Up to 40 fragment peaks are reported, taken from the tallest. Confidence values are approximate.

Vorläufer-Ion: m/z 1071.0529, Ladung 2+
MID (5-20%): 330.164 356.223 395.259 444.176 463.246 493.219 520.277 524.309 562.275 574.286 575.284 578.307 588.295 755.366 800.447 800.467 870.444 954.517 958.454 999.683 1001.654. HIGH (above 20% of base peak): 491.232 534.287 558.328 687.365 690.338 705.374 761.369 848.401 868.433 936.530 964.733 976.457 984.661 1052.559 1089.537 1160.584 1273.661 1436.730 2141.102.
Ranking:
1. IIEYSVYLAIQSAQAGGETK (prob. 99%)
Mods: none; Molecular formula: C96H153N23O32; Mass error: -6.5 ppm; Intensity explained: 65%; Backbone bonds with an ion: 10 of 19; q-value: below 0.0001; Protein match: Host cell factor 1 (HCFC1, E1BGF3); Neutral mass: 2140.091 Da; Order taken from the database: I1-V6, G16-K20
Assignments: 491.23 [y5] | 562.28 [y6] | 588.30 [b5-H2O] | 687.37 [b6-H2O] | 690.34 [y7] | 705.37 [b6] | 761.37 [y8] | 848.40 [y9] | 868.43 [b7] | 958.45 [y10-H2O] | 976.46 [y10] | 1052.56 [b9] | 1089.54 [y11] | 1160.58 [y12] | 1273.66 [y13] | 1436.73 [y14] | 2141.10 [prec]

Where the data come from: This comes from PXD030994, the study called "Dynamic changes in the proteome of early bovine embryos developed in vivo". The sample was sourced from Bos taurus. The sample: strain: Holstein (donor dams); material: pooled embryos; setting: developed in vivo; time: blastocyst. The sample was digested using trypsin. Acquisition was done on timsTOF Pro.